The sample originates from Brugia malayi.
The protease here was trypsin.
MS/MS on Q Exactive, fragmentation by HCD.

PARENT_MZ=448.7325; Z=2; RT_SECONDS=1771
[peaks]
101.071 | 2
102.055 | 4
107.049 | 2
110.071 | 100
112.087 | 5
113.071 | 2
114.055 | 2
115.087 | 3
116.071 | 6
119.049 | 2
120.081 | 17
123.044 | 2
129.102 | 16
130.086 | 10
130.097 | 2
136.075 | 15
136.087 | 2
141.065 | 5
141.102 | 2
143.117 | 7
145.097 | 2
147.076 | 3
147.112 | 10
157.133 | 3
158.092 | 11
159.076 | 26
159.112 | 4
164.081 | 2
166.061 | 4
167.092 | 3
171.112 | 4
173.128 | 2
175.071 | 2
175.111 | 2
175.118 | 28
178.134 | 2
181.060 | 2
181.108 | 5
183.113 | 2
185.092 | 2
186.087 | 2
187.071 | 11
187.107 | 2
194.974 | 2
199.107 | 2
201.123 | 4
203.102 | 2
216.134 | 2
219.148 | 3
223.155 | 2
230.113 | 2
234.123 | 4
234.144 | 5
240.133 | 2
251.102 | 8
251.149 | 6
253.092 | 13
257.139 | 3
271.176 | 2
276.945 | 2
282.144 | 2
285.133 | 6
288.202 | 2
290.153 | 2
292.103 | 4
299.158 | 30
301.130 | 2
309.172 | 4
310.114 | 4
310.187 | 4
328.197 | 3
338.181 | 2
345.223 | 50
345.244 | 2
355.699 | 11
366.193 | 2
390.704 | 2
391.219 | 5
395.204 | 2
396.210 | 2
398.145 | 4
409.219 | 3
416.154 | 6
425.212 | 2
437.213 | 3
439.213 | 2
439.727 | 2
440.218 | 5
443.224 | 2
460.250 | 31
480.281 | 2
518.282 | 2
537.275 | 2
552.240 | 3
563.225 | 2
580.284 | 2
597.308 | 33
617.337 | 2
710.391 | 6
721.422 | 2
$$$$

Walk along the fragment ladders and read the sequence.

The precursor m/z of 448.7325 at charge 2+ translates to a neutral mass of 895.450 Da.

Reading from the C-terminal end, the y series starts at water plus a proton (19.018):
y1 175.118: +156.100 = R
y2 288.202: +113.084 = L/I
y3 345.223: +57.021 = G
y4 460.250: +115.027 = D
y5 597.308: +137.058 = H
y6 710.391: +113.083 = L/I
Between the last y ion and the whole peptide (MH+): 186.07 = possibly W, or A + D, or E + G (order not shown)

b ions in order from the N-terminus, measured from a proton (1.007):
b? 187.071: +186.064 = possibly W, or A + D, or E + G (order not shown)
b? 437.213: +250.142 = possibly H + L/I (order not shown)
b? 552.240: +115.027 = D
(MH+ - H2O) less the final b ion: 326.21 = unidentified residues

Partial sequence: (186.064 Da)LHDGLR. Any L could be I.

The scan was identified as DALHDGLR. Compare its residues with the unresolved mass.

DA accounts for the 186.064 gap (calc. 186.064).
Peptide mass: 895.451 Da (calculated).

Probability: 0.99
Interpreted peaks: 110.071 = Imm-H, 112.087 = Imm-R-NH3, 143.117 = int GL-CO, 158.092 = y1-NH3, 159.076 = a2, 171.112 = int GL, 175.118 = y1, 187.071 = b2, 223.155 = int LH-CO, 251.149 = int LH, 253.092 = int HD, 271.176 = y2-NH3, 282.144 = b3-H2O, 288.202 = y2, 290.153 = y5-H2O²⁺, 299.158 = y5²⁺, 310.114 = int HDG, 328.197 = y3-NH3, 345.223 = y3, 355.699 = y6²⁺, 391.219 = y7²⁺, 409.219 = a4, 437.213 = b4, 439.727 = p-H2O²⁺, 440.218 = p-NH3²⁺, 443.224 = y4-NH3, 460.250 = y4, 552.240 = b5, 580.284 = y5-NH3, 597.308 = y5, 710.391 = y6
Further peaks fit a co-eluting peptide: DYHFVSK (2+, m/z 448.22): 147.112 = y1, 234.144 = y2, 416.154 = b3, 480.281 = y4, 563.225 = b4, 617.337 = y5